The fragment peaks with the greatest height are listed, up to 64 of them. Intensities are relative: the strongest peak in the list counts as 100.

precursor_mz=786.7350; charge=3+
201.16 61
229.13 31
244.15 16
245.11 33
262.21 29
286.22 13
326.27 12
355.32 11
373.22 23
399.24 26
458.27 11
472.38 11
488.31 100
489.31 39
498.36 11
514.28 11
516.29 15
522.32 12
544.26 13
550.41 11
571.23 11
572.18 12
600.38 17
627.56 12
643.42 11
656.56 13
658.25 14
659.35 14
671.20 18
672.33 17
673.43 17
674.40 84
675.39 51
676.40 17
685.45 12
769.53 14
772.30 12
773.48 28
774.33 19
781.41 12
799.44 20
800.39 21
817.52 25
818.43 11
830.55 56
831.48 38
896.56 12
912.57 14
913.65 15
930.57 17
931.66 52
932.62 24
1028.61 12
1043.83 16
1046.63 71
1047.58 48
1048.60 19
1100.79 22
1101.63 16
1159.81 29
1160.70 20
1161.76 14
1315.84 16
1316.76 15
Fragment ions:
y2 262.21
y4 488.31
y5 674.40
y6 773.48
y7 830.55
y8 931.66
y9 1046.63
y10 1159.81
y12 1315.84
b2 229.13
b3 286.22
b9 817.52
b10 930.57
b11(2+) 522.32
b12 1100.79
b13(2+) 600.38
b4-H2O 355.32
b7-H2O 643.42
b9-H2O 799.44
b9-NH3 800.39
b10-H2O 912.57
a2 201.16
b4 or y3-H2O 373.22
y4 isotope 489.31
b9 isotope 818.43
y7 isotope 831.48
y8 isotope 932.62
y9 isotope 1047.58
b12 isotope 1101.63
y10 isotope 1160.70
y12 isotope 1316.76
ID: DLGSSSNGVIIGVLDTGVWPESR [0.99]
Elemental formula: C102H164N28O36; Calculated mass: 2357.1863 Da; Matched intensity: 65%; Bonds covered: 14 of 22; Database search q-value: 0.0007; Neutral mass: 2357.183 Da; Peptide ends: one end was not made by the enzyme; Residues whose order the peaks leave open: D1-L2, S4-V9, P20-E21, S22-R23

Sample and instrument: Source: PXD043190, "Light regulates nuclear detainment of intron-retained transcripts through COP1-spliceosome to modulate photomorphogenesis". The sample material stems from Arabidopsis thaliana. Sample details: genotype: DCS4 overexpression (Flag tag); treatment: immunoprecipitation bait DCS4 (Flag tag). The proteins had been digested by trypsin. Mass spectrometer: Orbitrap Fusion. Fragmentation method: HCD. MS2 resolution: low (0.5 m/z tolerance).